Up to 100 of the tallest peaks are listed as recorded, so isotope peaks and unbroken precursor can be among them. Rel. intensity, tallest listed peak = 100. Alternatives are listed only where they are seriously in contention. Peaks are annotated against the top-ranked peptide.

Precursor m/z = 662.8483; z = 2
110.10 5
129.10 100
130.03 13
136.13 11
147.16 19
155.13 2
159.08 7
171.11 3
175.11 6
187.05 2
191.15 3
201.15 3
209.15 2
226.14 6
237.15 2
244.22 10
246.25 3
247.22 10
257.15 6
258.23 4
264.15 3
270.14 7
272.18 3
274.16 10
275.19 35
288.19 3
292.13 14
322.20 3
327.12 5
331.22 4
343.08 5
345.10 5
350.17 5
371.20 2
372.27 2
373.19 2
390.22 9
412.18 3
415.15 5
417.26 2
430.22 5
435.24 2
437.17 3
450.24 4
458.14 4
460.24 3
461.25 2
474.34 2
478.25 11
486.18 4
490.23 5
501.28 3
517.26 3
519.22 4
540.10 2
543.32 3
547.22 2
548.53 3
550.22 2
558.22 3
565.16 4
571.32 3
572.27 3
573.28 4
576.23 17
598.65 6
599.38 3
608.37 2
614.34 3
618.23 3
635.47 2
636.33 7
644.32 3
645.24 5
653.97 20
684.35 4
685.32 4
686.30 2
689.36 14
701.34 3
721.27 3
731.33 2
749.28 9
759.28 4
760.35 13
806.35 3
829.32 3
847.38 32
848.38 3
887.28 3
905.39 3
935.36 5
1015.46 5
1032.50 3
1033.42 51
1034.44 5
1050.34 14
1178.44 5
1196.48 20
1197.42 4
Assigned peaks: 147.16: y1, 275.19: y2, 390.22: y3, 519.22: y4, 576.23: y5, 689.36: y6, 760.35: y7, 847.38: y8, 1033.42: y9, 1196.48: y10, 292.13: b2, 478.25: b3, 565.16: b4, 636.33: b5, 749.28: b6, 806.35: b7, 935.36: b8, 1050.34: b9, 129.10: y1-H2O, 257.15: y2-H2O, 501.28: y4-H2O, 558.22: y5-H2O, 1015.46: y9-H2O, 274.16: b2-H2O, 460.24: b3-H2O, 547.22: b4-H2O, 618.23: b5-H2O, 731.33: b6-H2O, 1032.50: b9-H2O, 264.15: a2, 450.24: a3, 653.97: parent-H2O++, 136.13: imm(Y), 159.08: imm(W), 848.38: y8 M+1, 1034.44: y9 M+1, 1197.42: y10 M+1
Peptide call: KYWSALGEDKK
Reliability: 0.99
Competing matches: none in contention
Modified residues: none
Elemental formula: C61H93N15O18
Calculated mass: 1323.6823 Da
Matched intensity: 67%
Observed mass: 1323.682 Da

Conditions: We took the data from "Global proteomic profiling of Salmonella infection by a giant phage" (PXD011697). The sample analysed here came from Salmonella phage SPN3US. The sample: material: cells; medium: M9CA medium with glucose. Protein digestion was performed with trypsin. The mass spectrometer used for acquisition was Orbitrap Fusion Lumos. Fragments were measured at unit resolution, so match them within 0.5 m/z.